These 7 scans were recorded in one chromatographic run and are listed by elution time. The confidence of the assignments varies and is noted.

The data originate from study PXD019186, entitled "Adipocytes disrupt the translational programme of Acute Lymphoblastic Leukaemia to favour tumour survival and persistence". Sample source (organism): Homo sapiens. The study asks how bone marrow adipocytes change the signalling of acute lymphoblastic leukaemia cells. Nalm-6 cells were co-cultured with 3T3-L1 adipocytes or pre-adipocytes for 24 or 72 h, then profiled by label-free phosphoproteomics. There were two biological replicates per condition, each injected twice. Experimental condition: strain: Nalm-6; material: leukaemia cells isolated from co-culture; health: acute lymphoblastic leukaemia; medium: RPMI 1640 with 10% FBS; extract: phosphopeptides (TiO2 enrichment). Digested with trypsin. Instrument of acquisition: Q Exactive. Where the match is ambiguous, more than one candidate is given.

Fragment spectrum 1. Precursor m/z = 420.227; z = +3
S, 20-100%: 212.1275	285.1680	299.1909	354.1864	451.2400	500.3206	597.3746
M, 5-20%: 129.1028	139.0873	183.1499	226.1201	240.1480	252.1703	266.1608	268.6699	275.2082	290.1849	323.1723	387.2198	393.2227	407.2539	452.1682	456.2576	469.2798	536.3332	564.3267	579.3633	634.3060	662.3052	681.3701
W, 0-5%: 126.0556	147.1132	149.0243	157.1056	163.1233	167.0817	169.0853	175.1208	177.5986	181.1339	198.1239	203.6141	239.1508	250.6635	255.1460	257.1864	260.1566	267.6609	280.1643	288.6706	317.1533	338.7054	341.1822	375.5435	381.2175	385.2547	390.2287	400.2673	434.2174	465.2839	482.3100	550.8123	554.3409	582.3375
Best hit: RQS(ph)PLPPQKK - 0.99
Mods: phosphorylation on S3
From protein: Protein SET (SET, Q01105)
Species: Homo sapiens
Neutral mass: 1257.659 Da
Ion assignments:
mz,ion
147.1132,y1 +K
275.2082,y2 +K
500.3206,y4 +PQ
250.6635,y4(2+)
597.3746,y5 +P
299.1909,y5(2+)
285.1680,b2 +RQ
452.1682,b3 +S(ph)
662.3052,b5 +PL
129.1028,y1-H2O
385.2547,y3-H2O
482.3100,y4-H2O
354.1864,b3-H3PO4
177.5986,b3-H3PO4(2+)
451.2400,b4-H3PO4
564.3267,b5-H3PO4
634.3060,a5
198.1239,internal-PQ-CO
226.1201,internal-PQ
323.1723,internal-PPQ

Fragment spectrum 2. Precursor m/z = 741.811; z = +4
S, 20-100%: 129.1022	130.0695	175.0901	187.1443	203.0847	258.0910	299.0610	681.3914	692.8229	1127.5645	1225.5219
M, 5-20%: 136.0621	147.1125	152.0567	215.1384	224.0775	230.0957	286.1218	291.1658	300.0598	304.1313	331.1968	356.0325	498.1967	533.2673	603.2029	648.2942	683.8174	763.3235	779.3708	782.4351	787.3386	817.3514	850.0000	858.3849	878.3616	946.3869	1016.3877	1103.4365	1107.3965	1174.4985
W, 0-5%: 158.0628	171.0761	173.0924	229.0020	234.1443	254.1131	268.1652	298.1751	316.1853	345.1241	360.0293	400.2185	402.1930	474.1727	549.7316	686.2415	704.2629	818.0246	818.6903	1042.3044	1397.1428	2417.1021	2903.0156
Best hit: MATLTSGGEKPNKDLESC(cam)S(ph)DDDNQGSK - 0.65; MATLTSGGEKPNKDLES(ph)C(cam)SDDDNQGSK - 0.20; something else - 0.15
The peaks do not settle the modification site.
Neutral mass: 2963.215 Da
Ion assignments (top candidate):
mz,ion
147.1125,y1 +K
234.1443,y2 +S
291.1658,y3 +G
533.2673,y5 +NQ
648.2942,y6 +D
763.3235,y7 +D
203.0847,b2 +MA
304.1313,b3 +T
129.1022,y1-H2O
1107.3965,y10-H3PO4
1225.5219,y23-H3PO4(2+)
286.1218,b3-H2O
175.0901,a2
298.1751,internal-TLT-H2O
316.1853,internal-TLT

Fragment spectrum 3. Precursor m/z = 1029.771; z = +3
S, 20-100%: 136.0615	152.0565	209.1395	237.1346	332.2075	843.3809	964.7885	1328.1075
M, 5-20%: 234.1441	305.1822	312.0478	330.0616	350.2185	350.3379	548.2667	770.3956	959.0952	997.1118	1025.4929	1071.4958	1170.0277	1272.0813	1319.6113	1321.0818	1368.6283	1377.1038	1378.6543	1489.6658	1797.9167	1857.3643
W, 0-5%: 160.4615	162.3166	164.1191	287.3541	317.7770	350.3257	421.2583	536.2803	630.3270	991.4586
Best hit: HVIADQEVMETNRVES(ph)VEPS(ph)ENEASK - 0.75; HVIADQEVMET(ph)NRVESVEPS(ph)ENEASK - 0.15
The peaks do not settle the modification site.
From protein: Pinin (PNN, Q9H307)
Species: Homo sapiens
Neutral mass: 3086.291 Da
Ion assignments (top candidate):
mz,ion
234.1441,y2 +SK
305.1822,y3 +A
548.2667,y5 +NE
237.1346,b2 +HV
350.2185,b3 +I
421.2583,b4 +A
536.2803,b5 +D
843.3809,y8-H3PO4
1071.4958,y10-H3PO4
1377.1038,y24-H3PO4(2+)
332.2075,b3-H2O
209.1395,a2
997.1118,prec-H3PO4(3+)

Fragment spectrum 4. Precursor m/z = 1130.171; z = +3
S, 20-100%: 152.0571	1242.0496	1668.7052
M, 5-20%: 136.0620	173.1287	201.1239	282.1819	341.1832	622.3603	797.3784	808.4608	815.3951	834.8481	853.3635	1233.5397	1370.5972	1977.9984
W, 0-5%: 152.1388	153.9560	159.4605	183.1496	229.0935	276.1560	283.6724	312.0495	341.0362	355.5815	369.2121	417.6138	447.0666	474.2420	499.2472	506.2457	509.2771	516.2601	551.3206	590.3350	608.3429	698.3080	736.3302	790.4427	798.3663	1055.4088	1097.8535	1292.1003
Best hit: TVGT(ph)PIASVPGSTNTGTVPGSEKDSDSMETEEK - 0.85; something else - 0.15
Mods: phosphorylation on T4
From protein: 26S proteasome non-ATPase regulatory subunit 1 (PSMD1, Q99460)
Species: Homo sapiens
Neutral mass: 3387.491 Da
Ion assignments:
mz,ion
276.1560,y2 +EK
506.2457,y4 +TE
853.3635,y7 +SME
1055.4088,y9 +SD
1668.7052,y15
834.8481,y15(2+)
1242.0496,y24(2+)
1370.5972,y27(2+) +ASV
201.1239,b2 +TV
1233.5397,y24-NH3(2+)
341.1832,b4-H3PO4
551.3206,b6-H3PO4
622.3603,b7-H3PO4
808.4608,b9-H3PO4
173.1287,a2
282.1819,internal-PIA
369.2121,internal-PIAS

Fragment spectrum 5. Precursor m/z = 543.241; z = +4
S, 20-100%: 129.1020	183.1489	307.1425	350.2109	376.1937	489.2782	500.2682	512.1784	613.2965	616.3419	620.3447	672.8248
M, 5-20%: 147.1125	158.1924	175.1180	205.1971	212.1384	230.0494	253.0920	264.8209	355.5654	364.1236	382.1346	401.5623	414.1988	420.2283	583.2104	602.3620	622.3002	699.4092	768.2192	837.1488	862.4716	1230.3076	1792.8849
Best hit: KTS(ph)DANETEDHLESLIC(cam)K - 0.50; KT(ph)SDANETEDHLESLIC(cam)K - 0.50
The peaks do not settle the modification site.
From protein: Nuclear cap-binding protein subunit 1 (NCBP1, Q09161)
Species: Homo sapiens
Neutral mass: 2168.935 Da
Ion assignments (top candidate):
mz,ion
147.1125,y1 +K
307.1425,y2 +C(cam)
420.2283,y3 +I
620.3447,y5 +SL
862.4716,y7 +LE
500.2682,y8(2+) +H
622.3002,y10(2+) +ED
672.8248,y11(2+) +T
512.1784,b4
583.2104,b5 +A
129.1020,y1-H2O
613.2965,y10-H2O(2+)
212.1384,b2-H2O
414.1988,b4-H3PO4
364.1236,internal-EDH-H2O
382.1346,internal-EDH

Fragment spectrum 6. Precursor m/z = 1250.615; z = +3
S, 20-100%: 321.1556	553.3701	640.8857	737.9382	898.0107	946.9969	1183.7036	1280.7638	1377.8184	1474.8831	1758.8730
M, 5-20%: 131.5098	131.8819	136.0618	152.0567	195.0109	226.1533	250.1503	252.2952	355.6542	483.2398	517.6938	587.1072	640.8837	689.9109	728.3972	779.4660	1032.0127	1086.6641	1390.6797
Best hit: KPSKYPLC(cam)SADAAVS(ph)TTPPGS(ph)PPPPPPLPEPPVLK - 0.25; KPS(ph)KYPLC(cam)SADAAVSTTPPGS(ph)PPPPPPLPEPPVLK - 0.15; KPSKYPLC(cam)S(ph)ADAAVSTTPPGS(ph)PPPPPPLPEPPVLK - 0.15; KPSKYPLC(cam)SADAAVSTT(ph)PPGS(ph)PPPPPPLPEPPVLK - 0.15; something else - 0.30
The peaks do not settle the modification site.
Neutral mass: 3748.823 Da
Ion assignments (top candidate):
mz,ion
553.3701,y5
779.4660,y7 +PE
1086.6641,y10 +PPL
1183.7036,y11 +P
1280.7638,y12 +P
640.8837,y12(2+)
1377.8184,y13 +P
1474.8831,y14 +P
737.9382,y14(2+)
946.9969,y18(2+)
226.1533,b2 +KP
898.0107,y18-H3PO4(2+)

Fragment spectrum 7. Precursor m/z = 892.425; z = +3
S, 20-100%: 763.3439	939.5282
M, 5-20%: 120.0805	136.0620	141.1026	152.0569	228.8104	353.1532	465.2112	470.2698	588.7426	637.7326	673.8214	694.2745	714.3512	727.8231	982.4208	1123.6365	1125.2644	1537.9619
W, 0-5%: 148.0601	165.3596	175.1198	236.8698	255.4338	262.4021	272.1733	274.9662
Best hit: RRGS(ph)SGSVDET(ph)LFALPAASEPVIR - 0.10; RRGSS(ph)GSVDET(ph)LFALPAASEPVIR - 0.10; RRGSSGS(ph)VDET(ph)LFALPAASEPVIR - 0.10; RRGS(ph)S(ph)GSVDETLFALPAASEPVIR - 0.05; something else - 0.65
The peaks do not settle the modification site.
Neutral mass: 2674.253 Da
Ion assignments (top candidate):
mz,ion
175.1198,y1 +R
939.5282,y9
470.2698,y9(2+)
1123.6365,y11 +AL
982.4208,b9
637.7326,b11-H2O(2+)
694.2745,b12-H2O(2+)
727.8231,b13-H3PO4(2+)
763.3439,b14-H3PO4(2+)
120.0805,imm. F